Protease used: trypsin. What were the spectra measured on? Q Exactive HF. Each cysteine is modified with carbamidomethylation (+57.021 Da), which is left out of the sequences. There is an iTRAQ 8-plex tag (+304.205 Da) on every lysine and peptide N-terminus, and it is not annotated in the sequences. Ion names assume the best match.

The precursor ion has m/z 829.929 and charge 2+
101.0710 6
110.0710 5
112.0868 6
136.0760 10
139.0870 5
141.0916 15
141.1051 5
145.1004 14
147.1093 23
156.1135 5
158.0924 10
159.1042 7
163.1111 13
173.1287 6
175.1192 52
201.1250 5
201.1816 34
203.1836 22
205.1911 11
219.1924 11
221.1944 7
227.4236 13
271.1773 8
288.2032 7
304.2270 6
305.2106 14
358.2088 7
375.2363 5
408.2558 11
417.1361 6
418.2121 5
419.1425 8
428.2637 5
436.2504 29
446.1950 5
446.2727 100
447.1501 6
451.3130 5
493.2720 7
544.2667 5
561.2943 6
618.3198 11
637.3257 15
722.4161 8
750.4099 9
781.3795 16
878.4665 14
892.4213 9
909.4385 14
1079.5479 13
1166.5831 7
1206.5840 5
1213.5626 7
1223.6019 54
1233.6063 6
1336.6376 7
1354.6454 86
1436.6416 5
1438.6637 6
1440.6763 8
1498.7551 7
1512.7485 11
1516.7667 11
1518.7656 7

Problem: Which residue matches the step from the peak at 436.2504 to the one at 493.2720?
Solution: Subtraction gives 57.0216, which matches the residue mass of glycine (G) (57.0215).

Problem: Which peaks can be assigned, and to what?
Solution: 175.12 y1+, 288.20 y2+, 375.24 y3+, 446.27 y4+, 561.29 y5+, 618.32 y6+, 781.38 y7+, 909.44 y8+, 1079.55 y10+, 1166.58 y11+, 1223.60 y12+, 436.25 b1+, 493.27 b2+, 637.33 b4+, 750.41 b5+, 878.47 b6+, 1213.56 b9+, 158.09 y1-NH3+, 271.18 y2-NH3+, 358.21 y3-NH3+, 428.26 y4-H2O+, 544.27 y5-NH3+, 892.42 y8-NH3+, 1206.58 y12-NH3+, 1354.65 b11-NH3+, 408.26 a1+, 722.42 a5+, 101.07 imm. Q, 112.09 imm. R-NH3, 136.08 imm. Y, 305.21 cleaved tag

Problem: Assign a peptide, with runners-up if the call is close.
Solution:
1. MGSGIQYGDASLR, probability 0.99

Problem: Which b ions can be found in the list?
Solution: b1, b2, b4, b5, b6 and b9.